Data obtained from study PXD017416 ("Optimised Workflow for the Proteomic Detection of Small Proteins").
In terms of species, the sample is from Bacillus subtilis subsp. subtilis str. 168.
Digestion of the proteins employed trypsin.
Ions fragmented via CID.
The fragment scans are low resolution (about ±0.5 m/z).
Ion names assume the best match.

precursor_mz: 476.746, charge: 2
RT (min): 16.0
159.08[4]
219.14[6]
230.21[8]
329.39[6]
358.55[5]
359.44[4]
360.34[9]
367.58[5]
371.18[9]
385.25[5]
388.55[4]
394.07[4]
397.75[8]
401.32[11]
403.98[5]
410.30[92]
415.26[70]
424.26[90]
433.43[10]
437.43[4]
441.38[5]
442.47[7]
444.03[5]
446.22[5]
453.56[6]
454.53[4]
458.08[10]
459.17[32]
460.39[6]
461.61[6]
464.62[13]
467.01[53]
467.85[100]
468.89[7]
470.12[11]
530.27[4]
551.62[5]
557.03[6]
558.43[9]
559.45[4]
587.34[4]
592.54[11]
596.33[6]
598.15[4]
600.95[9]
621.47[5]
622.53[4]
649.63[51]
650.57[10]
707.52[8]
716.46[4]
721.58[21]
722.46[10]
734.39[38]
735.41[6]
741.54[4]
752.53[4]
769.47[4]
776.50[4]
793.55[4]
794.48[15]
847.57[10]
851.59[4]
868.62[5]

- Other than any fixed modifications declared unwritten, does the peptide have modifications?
  The answer is no.

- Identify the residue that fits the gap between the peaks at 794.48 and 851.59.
  The gap amounts to 57.11; the matching residue is glycine (G) at residue mass 57.02.

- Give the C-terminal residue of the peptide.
  Serine [S].

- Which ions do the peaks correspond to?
  219.14 is y2 +IS, 707.52 is y7, 794.48 is y8 +S, 397.75 is y8²⁺, 851.59 is y9 +G, 159.08 is b2 +TG, 459.17 is b5 +SGR, 530.27 is b6 +A, 587.34 is b7 +G, 734.39 is b8 +F, 847.57 is b9 +I, 424.26 is b9²⁺, 776.50 is y8-H2O, 441.38 is b5-H2O, 716.46 is b8-H2O, 467.85 is p-H2O²⁺, 735.41 is b8 M+1

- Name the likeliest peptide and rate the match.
  TGSGRAGFIS
Chance of being right: 99%
Alternatives: none close

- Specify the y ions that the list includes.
  y2, y7, y8 and y9.

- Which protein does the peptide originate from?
  Peptide methionine sulfoxide reductase MsrA (msrA, P54154), residues 162 to 171.